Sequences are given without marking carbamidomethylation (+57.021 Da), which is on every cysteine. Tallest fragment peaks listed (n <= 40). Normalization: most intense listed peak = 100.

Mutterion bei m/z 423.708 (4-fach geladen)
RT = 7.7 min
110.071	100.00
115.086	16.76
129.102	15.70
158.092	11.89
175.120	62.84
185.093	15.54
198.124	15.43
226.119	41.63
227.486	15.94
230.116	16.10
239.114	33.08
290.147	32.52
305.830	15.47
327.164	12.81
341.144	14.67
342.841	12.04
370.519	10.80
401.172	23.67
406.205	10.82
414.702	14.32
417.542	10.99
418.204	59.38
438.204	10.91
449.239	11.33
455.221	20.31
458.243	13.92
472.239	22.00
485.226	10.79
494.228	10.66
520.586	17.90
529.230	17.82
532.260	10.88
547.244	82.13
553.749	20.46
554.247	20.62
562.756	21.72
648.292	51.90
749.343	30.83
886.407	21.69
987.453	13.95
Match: PQTQIHTHTTEQDR - secure, 99%
Modifications: none; Molecular formula: C69H110N24O26; Cleavages seen: 13 of 13; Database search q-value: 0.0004; Species: Bos taurus; Precursor neutral mass: 1690.803 Da; Residues the ladder does not order: none
Labelled peaks:
- immonium H, 110.07
- y1-NH3, 158.09
- y1, 175.12
- a2, 198.12
- b2, 226.12
- int(QT), 230.12
- int(HT), 239.11
- y2, 290.15
- b3, 327.16
- y3-NH3, 401.17
- y3, 418.20
- b4-NH3, 438.20
- b4, 455.22
- b8^2, 472.24
- y8-H2O^2, 485.23
- y8^2, 494.23
- y4-H2O, 529.23
- y13^3, 532.26
- y4, 547.24
- y9-H2O^2, 553.75
- y9-NH3^2, 554.25
- y9^2, 562.76
- y5, 648.29
- y6, 749.34
- y7, 886.41
- y8, 987.45

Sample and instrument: In terms of species, the sample is from Bos taurus. The sample: strain: Holstein; material: rumen epithelium. Digestion was done with trypsin. Which instrument and fragmentation? Q Exactive HF and HCD.